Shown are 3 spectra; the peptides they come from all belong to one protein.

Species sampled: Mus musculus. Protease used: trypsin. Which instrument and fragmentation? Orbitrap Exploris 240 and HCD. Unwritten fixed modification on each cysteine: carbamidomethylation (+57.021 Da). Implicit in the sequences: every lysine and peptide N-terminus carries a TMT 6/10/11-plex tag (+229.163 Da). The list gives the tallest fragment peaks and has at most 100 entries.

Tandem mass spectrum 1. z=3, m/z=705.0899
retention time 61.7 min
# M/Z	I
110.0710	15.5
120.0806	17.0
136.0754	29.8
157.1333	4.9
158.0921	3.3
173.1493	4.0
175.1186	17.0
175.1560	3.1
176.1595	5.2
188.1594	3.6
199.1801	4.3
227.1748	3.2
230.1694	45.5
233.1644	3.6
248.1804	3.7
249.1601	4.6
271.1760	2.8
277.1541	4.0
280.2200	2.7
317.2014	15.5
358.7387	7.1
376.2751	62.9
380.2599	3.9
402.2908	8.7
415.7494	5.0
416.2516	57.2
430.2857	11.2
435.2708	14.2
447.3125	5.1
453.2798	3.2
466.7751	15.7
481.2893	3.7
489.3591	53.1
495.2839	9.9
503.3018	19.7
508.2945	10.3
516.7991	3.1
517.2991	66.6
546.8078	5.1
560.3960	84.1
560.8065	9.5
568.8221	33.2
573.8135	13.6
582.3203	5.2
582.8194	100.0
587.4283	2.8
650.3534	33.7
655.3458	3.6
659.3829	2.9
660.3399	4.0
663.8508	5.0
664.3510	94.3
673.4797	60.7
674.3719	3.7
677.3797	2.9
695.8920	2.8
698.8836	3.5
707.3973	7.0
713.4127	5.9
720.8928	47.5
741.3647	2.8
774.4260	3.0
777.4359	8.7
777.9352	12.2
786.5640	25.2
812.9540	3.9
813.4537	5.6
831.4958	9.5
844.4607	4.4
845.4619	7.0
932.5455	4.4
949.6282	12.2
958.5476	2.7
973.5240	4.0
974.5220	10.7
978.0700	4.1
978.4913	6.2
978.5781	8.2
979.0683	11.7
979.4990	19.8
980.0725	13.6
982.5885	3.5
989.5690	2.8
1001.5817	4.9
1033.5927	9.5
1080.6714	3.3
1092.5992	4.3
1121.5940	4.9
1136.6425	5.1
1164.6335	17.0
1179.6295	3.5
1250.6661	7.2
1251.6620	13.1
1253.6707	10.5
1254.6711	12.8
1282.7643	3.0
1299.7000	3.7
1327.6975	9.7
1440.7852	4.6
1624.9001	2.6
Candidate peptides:
#1 KEDTTMYLLALK [confident, 99%]
Matched peaks: 136.0754 Y immonium; 199.1801 int LL-CO; 227.1748 int LL; 230.1694 tag ion; 249.1601 int YL-CO; 277.1541 int YL; 358.7387 b2^2; 376.2751 y1; 416.2516 b3^2; 466.7751 b4^2; 489.3591 y2; 508.2945 b5-H2O^2; 517.2991 b5^2; 560.3960 y3; 573.8135 b6-H2O^2; 582.8194 b6^2; 587.4283 b1; 655.3458 b7-H2O^2; 664.3510 b7^2; 673.4797 y4; 720.8928 b8^2; 777.4359 b9^2; 777.9352 b9^2 M+1; 786.5640 y5; 812.9540 b10^2; 813.4537 b10^2 M+1; 831.4958 b3; 932.5455 b4; 949.6282 y6; 1033.5927 b5; 1080.6714 y7; 1136.6425 a6; 1164.6335 b6; 1282.7643 y9; 1299.7000 a7; 1327.6975 b7; 1440.7852 b8; 1624.9001 b10

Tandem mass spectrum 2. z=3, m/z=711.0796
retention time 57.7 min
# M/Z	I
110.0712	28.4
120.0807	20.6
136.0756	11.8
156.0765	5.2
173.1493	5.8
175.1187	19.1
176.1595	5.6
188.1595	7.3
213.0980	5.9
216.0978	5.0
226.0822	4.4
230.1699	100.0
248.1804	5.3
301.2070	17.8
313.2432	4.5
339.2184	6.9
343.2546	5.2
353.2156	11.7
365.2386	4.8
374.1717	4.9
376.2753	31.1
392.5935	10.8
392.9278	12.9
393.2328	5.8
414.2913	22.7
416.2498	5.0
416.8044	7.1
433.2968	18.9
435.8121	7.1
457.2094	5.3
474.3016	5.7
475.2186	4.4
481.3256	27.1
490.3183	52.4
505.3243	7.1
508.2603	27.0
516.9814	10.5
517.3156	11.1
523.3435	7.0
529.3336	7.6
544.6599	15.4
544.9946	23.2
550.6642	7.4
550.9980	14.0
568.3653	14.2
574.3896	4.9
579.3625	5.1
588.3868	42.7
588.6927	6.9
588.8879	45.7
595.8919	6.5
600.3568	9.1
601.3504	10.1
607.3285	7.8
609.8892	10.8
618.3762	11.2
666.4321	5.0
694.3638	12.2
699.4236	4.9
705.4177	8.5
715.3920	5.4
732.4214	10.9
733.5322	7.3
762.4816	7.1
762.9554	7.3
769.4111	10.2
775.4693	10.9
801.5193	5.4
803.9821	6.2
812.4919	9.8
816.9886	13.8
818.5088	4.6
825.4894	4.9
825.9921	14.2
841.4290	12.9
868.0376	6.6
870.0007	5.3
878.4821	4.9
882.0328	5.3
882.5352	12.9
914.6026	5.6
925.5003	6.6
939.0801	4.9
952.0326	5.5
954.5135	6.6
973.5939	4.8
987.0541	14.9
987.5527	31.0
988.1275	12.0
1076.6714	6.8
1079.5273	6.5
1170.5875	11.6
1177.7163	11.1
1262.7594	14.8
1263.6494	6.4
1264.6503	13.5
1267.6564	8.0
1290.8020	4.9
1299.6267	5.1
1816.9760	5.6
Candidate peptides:
#1 YDVSFITDEVKK [confident, 99%]
Matched peaks: 120.0807 F immonium; 136.0756 Y immonium; 230.1699 tag ion; 365.2386 a1; 376.2753 y1; 393.2328 b1; 416.8044 y3^2; 481.3256 y4^2; 508.2603 b2; 607.3285 b3; 694.3638 b4; 733.5322 y2; 762.9554 y9^2; 803.9821 y10-NH3^2; 812.4919 y10^2; 841.4290 b5; 870.0007 y11^2; 878.4821 b11^2; 954.5135 b6; 1076.6714 y5; 1170.5875 b8; 1177.7163 y6; 1290.8020 y7; 1299.6267 b9

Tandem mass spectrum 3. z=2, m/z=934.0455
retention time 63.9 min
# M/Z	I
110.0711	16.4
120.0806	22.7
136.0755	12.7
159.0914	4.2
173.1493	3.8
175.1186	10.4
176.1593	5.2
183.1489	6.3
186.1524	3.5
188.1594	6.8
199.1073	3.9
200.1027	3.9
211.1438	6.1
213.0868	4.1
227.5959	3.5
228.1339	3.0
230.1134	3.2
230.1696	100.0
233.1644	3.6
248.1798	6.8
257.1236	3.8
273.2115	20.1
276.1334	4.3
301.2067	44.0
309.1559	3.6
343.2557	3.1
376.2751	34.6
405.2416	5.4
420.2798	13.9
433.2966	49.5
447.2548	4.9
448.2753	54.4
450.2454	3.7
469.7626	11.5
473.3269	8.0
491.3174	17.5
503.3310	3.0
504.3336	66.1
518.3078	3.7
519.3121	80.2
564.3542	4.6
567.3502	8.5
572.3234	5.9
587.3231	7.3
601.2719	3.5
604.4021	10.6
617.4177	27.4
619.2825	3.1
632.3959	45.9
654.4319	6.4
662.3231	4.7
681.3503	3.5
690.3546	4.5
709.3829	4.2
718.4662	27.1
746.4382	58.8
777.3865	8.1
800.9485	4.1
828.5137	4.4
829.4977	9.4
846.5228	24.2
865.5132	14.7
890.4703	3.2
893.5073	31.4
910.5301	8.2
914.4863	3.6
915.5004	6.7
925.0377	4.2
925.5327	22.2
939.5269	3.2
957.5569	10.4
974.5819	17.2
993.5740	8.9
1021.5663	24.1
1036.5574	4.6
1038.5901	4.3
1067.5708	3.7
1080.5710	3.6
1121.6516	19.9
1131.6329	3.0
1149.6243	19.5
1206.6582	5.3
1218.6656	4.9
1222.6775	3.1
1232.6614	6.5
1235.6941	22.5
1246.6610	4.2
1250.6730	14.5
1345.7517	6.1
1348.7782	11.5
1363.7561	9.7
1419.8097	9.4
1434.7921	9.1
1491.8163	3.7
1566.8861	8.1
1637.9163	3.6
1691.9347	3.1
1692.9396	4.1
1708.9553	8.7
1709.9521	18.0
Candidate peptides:
#1 AFALNFQQTIAGK [confident, 99%]
Matched peaks: 120.0806 F immonium; 228.1339 int LN; 230.1134 int QT; 230.1696 tag ion; 257.1236 int QQ; 273.2115 a1; 276.1334 int FQ; 301.2067 b1; 376.2751 y1; 420.2798 a2; 433.2966 y2; 448.2753 b2; 491.3174 a3; 504.3336 y3; 519.3121 b3; 604.4021 a4; 617.4177 y4; 632.3959 b4; 718.4662 y5; 746.4382 b5; 828.5137 y6-H2O; 829.4977 y6-NH3; 846.5228 y6; 865.5132 a6; 893.5073 b6; 925.0377 parent-H2O^2; 925.5327 parent-NH3^2; 957.5569 y7-NH3; 974.5819 y7; 993.5740 a7; 1021.5663 b7; 1121.6516 y8; 1149.6243 b8; 1218.6656 y9-NH3; 1222.6775 a9; 1232.6614 b9-H2O; 1235.6941 y9; 1250.6730 b9; 1345.7517 b10-H2O; 1348.7782 y10; 1363.7561 b10; 1419.8097 y11; 1434.7921 b11; 1491.8163 b12; 1566.8861 y12

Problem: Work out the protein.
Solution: Microsomal triglyceride transfer protein large subunit (Mttp, O08601).

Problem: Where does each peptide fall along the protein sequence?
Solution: AFALNFQQTIAGK (237-249), KEDTTMYLLALK (467-478), YDVSFITDEVKK (511-522).

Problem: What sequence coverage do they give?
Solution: Coverage = 37/894 residues = 4%.